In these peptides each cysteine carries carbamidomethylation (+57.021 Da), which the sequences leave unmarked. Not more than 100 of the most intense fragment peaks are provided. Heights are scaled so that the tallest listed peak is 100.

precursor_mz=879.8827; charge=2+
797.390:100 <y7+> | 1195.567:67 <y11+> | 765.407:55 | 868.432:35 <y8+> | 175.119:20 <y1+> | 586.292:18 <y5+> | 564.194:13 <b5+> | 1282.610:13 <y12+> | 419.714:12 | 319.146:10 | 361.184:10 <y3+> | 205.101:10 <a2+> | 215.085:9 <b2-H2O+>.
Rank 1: MTEDSPETAPNPQADR [90%]
Modifications: none; Formula: C70H111N21O30S; Backbone bonds with an ion: 7 of 15; Protein match: Pseudouridine synthase (Pden_4142, A1B9L2); Residues: 1-16; Protein's organism: Paracoccus denitrificans; Neutral mass: 1757.751 Da

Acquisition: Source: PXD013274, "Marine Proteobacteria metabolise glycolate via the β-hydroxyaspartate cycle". Sample origin: Paracoccus denitrificans PD1222. Conditions of this sample: strain: PD1222; material: cells; time: mid-exponential phase; extract: SDS lysate, tryptic peptides (SP3). The digestion used trypsin. The mass spectrometer used for acquisition was Q Exactive.